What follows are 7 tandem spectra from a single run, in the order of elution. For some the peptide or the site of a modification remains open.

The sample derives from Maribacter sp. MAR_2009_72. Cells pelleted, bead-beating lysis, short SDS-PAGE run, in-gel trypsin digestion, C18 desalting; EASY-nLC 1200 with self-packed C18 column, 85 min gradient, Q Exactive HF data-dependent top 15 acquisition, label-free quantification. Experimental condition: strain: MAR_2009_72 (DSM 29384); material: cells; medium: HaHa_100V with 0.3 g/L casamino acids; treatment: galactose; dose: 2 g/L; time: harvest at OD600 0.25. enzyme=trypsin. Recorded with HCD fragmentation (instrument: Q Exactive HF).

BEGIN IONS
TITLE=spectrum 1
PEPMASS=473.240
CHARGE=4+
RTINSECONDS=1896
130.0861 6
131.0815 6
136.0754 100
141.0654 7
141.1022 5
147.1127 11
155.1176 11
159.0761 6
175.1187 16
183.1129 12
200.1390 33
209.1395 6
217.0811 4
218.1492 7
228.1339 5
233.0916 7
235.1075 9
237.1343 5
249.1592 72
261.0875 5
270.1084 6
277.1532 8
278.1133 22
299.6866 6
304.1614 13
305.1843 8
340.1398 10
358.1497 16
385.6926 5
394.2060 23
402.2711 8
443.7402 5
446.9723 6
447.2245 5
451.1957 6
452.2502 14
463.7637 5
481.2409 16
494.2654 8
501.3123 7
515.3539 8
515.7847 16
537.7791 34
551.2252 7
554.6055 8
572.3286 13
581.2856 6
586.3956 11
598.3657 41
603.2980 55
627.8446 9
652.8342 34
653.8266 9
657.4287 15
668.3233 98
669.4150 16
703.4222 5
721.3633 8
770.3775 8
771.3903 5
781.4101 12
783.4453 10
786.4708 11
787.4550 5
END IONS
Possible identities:
  NLGYHVMSTVPTREER picked at isotope +1, probability 99%
Calculated mass: 1887.9261 Da
Cleavages seen: 10 of 15
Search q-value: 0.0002
Order not fixed by the main ion series: N1-L2, G3-Y4, P11-E14
Peak assignments: imm(Y) (136.0754) | y1 (175.1187) | a2 (200.1390) | b2 (228.1339) | y2 (304.1614) | int GYH (358.1497) | y6-NH3(2+) (385.6926) | y6(2+) (394.2060) | y7(2+) (443.7402) | y12(3+) (481.2409) | y8(2+) (494.2654) | y9(2+) (537.7791) | y14(3+) (554.6055) | y10(2+) (603.2980) | y11(2+) (652.8342) | y12(2+) (721.3633) | y6-NH3 (770.3775)

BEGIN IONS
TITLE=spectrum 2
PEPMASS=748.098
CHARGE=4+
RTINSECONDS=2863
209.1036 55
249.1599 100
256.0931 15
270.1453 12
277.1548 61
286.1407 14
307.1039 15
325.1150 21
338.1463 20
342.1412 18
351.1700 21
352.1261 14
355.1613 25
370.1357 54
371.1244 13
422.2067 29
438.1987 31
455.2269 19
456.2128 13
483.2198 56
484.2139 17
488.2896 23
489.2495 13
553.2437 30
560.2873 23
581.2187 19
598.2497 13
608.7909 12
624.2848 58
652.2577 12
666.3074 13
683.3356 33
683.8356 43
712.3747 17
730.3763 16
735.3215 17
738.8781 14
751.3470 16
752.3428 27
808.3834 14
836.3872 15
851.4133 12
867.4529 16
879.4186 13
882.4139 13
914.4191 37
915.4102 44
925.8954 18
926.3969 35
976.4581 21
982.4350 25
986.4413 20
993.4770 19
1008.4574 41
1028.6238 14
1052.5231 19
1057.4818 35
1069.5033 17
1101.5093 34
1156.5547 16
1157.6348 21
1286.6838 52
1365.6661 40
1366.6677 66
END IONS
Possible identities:
  EGSNIDAVSVSTPDHNHAVAAYQAMAM[Oxidation]GK picked at isotope +2, probability 90%
Calculated mass: 2986.3549 Da
Cleavages seen: 13 of 28
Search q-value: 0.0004
Order not fixed by the main ion series: E1-V8, S9-V10, S11-T12, P13-D14, H15-A18, M27-K29
Peak assignments: b3-H2O (256.0931) | int DAV (286.1407) | y3 (351.1700) | b4-H2O (370.1357) | b4-NH3 (371.1244) | y4 (422.2067) | b5-H2O (483.2198) | y5-CH4SO (489.2495) | y5 (553.2437) | y6-CH4SO (560.2873) | b6-H2O (598.2497) | y6 (624.2848) | y7-NH3 (735.3215) | y7 (752.3428) | y15(2+) (808.3834) | y8-CH4SO (851.4133) | y17-CH4SO(2+) (882.4139) | y17(2+) (914.4191) | y8 (915.4102) | y19-CH4SO(2+) (976.4581) | y9 (986.4413) | y10-CH4SO (993.4770) | y19(2+) (1008.4574) | y10 (1057.4818) | y21-CH4SO(2+) (1069.5033) | y21(2+) (1101.5093) | y11 (1156.5547)

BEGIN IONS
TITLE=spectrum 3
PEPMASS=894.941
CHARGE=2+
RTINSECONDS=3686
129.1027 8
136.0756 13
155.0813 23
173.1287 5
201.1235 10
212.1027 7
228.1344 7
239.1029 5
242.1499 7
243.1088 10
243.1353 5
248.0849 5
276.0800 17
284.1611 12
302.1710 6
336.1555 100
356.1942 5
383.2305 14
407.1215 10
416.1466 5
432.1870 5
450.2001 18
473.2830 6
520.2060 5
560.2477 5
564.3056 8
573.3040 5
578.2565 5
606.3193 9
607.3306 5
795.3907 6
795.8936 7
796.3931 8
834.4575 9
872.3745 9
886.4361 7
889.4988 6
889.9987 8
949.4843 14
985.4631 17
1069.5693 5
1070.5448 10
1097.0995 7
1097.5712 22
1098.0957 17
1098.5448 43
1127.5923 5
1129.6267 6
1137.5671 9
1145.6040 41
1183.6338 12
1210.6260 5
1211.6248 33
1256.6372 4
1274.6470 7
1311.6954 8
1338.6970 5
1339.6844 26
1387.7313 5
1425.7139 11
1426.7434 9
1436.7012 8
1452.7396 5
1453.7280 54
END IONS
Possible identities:
  DEINRN[Deamidated]ELLIQNPGY, probability 50%
  DEIN[Deamidated]RNELLIQNPGY, probability 45%
The doubt is over which residue is modified.
Peak assignments for the first candidate: imm(Y) (136.0756) | int PG (155.0813) | int NP (212.1027) | int IN (228.1344) | y2 (239.1029) | int IQ (242.1499) | int QN (243.1088) | int EI (243.1353) | y3 (336.1555) | int IQN (356.1942) | y4-H2O (432.1870) | y4 (450.2001) | y5 (578.2565) | b10(2+) (606.3193) | b14-NH3(2+) (795.8936) | b14-NH3(2+) M+1 (796.3931) | b7 (872.3745) | precursor-NH3(2+) (886.4361) | b8 (985.4631) | a9 (1070.5448) | b9 (1098.5448) | a10 (1183.6338) | b10 (1211.6248) | a11 (1311.6954) | b11 (1339.6844) | b12-NH3 (1436.7012) | b12 (1453.7280)

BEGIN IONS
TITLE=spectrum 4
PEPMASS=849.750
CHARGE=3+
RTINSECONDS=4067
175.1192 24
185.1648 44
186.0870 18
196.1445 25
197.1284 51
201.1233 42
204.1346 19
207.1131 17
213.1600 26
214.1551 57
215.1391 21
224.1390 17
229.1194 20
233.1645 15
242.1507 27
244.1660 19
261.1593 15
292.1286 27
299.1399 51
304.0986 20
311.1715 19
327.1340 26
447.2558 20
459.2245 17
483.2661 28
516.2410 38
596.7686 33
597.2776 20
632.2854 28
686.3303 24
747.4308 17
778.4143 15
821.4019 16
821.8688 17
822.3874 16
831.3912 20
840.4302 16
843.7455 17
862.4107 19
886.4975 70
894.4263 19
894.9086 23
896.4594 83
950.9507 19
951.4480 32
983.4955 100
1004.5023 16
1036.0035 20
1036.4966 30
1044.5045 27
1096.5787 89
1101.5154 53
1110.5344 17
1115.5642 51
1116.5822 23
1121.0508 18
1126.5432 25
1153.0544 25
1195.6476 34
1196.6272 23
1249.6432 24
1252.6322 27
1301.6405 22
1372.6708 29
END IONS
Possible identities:
  QLSFGLLDM[Oxidation]SWHGGDPTQISNVK picked at isotope +1, probability 90%
Calculated mass: 2545.2271 Da
Cleavages seen: 7 of 22
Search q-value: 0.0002
Order not fixed by the main ion series: Q1-L2, S3-F4, G5-L6, L7-W11, G13-D15, P16-I19, S20-K23
Peak assignments: a2 (214.1551) | b2-H2O (224.1390) | b2 (242.1507) | int SFG (292.1286) | b3-H2O (311.1715) | y4 (447.2558) | b4-NH3 (459.2245) | b15-H2O(2+) (821.8688) | precursor-NH3(3+) (843.7455) | y8 (886.4975) | y17(2+) (950.9507) | y17(2+) M+1 (951.4480) | y19(2+) (1036.0035) | y19(2+) M+1 (1036.4966) | y11 (1115.5642) | y21-CH4SO(2+) (1121.0508) | y21(2+) (1153.0544) | y12 (1252.6322)

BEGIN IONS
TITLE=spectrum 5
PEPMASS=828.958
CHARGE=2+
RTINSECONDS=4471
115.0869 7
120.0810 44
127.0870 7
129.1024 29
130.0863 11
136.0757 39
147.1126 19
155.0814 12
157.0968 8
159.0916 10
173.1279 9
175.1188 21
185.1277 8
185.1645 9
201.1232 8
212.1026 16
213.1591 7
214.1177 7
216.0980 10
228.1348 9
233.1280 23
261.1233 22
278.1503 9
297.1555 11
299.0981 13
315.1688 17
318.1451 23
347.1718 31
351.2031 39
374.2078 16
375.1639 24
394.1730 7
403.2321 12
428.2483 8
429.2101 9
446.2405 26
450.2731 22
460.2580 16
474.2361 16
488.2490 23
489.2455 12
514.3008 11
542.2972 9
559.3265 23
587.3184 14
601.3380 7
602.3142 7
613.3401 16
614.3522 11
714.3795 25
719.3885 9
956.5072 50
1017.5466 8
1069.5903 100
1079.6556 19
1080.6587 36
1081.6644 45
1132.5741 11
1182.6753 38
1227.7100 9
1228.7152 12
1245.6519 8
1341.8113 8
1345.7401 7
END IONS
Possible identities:
  VGGPYILEITYVGFK picked at isotope +1, probability 99%
Calculated mass: 1654.8970 Da
Cleavages seen: 11 of 14
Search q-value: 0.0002
Order not fixed by the main ion series: V1-G2, E8-I9, G13-F14
Peak assignments: imm(F) (120.0810) | int GP-CO (127.0870) | a2 (129.1024) | y1-NH3 (130.0863) | imm(Y) (136.0757) | y1 (147.1126) | int GP (155.0814) | b2 (157.0968) | int GGP (212.1026) | b3 (214.1177) | int PY-CO (233.1280) | int PY (261.1233) | int GPY (318.1451) | y3 (351.2031) | int PYI (374.2078) | int GGPY (375.1639) | a5 (446.2405) | y4 (450.2731) | b5 (474.2361) | a6 (559.3265) | b6 (587.3184) | y5 (613.3401) | y6 (714.3795) | y8 (956.5072) | y9 (1069.5903) | y10 (1182.6753) | y11 (1345.7401)

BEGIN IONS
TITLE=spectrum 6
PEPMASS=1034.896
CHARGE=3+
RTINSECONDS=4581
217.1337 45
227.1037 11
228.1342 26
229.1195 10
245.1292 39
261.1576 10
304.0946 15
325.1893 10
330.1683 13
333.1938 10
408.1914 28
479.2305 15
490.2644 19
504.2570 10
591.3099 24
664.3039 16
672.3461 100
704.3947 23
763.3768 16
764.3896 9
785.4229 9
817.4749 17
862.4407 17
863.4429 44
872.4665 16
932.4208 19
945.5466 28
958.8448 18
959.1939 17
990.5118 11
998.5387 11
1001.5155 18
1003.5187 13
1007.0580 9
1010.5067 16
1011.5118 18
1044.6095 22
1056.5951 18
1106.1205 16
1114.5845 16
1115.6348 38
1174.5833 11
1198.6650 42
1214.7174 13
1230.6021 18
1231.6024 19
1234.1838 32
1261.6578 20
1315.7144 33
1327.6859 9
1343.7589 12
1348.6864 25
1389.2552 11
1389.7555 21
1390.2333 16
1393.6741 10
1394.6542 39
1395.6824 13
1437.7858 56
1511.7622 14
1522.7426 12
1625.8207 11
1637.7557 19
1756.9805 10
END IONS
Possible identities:
  NLPFYAGQVVQQGLDKEVAVQLLTGNTAK picked at isotope +1, probability 99%
Calculated mass: 3100.6557 Da
Cleavages seen: 19 of 28
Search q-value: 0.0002
Order not fixed by the main ion series: N1-L2, G13-K16, G25-K29
Peak assignments: b2 (228.1342) | b3 (325.1893) | int PFY (408.1914) | int PFYA (479.2305) | y5 (490.2644) | y6 (591.3099) | y7 (704.3947) | b7 (763.3768) | y15-NH3(2+) (785.4229) | y8 (817.4749) | y9 (945.5466) | b9 (990.5118) | y19-NH3(2+) (998.5387) | y19(2+) (1007.0580) | y10 (1044.6095) | y20(2+) (1056.5951) | y21(2+) (1106.1205) | y11 (1115.6348) | y23(2+) (1198.6650) | y12 (1214.7174) | y24(2+) (1234.1838) | y25(2+) (1315.7144) | b12-H2O (1327.6859) | y13 (1343.7589) | y26(2+) (1389.2552) | y26(2+) M+1 (1389.7555) | y27(2+) (1437.7858) | y17 (1756.9805)

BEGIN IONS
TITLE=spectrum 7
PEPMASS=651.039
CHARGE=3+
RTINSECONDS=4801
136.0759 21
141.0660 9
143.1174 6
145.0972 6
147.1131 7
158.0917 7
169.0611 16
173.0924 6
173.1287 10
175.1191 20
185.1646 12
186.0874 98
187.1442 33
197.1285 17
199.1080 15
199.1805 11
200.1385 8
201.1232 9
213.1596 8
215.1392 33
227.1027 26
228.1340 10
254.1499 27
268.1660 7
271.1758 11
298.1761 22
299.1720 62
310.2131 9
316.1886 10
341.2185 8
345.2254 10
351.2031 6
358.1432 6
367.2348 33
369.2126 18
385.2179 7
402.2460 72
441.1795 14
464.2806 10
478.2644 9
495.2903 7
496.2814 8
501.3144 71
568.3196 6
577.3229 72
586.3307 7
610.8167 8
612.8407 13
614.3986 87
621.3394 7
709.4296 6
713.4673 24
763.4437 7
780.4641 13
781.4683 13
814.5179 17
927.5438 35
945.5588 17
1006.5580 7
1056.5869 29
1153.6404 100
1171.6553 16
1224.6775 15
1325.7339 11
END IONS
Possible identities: no confident match